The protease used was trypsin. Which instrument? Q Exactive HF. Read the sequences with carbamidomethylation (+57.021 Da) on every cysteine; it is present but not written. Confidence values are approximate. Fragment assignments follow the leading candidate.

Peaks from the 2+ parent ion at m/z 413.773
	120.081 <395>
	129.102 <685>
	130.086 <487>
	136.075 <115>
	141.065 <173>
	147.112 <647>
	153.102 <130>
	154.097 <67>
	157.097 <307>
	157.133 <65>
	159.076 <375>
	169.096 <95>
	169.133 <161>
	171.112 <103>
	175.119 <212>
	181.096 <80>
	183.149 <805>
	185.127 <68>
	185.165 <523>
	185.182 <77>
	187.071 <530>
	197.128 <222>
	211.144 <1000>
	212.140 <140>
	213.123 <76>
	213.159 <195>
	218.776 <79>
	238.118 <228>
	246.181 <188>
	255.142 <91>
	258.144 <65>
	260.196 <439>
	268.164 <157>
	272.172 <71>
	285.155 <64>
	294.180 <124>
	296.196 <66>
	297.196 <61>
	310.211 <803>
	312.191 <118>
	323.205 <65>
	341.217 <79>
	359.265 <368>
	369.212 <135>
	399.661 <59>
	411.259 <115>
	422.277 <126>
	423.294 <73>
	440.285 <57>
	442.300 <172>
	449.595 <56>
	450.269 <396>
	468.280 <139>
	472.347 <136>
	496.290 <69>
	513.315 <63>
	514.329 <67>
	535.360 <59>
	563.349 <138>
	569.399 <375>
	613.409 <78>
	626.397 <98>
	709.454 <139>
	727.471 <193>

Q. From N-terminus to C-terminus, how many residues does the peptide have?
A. A total of 8 residues.

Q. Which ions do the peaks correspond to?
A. 129.102 -> a2, 130.086 -> y1-NH3, 147.112 -> y1, 157.097 -> b2, 258.144 -> b3, 260.196 -> y2, 294.180 -> int(TPI-H2O), 310.211 -> int(PIV), 312.191 -> int(TPI), 359.265 -> y3, 369.212 -> int(GTPI), 411.259 -> int(TPIV), 423.294 -> int(PIVI), 440.285 -> a5, 450.269 -> b5-H2O, 468.280 -> b5, 472.347 -> y4, 569.399 -> y5, 709.454 -> y7-H2O, 727.471 -> y7

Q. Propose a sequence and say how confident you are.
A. {"VGTPIVIK": 0.99}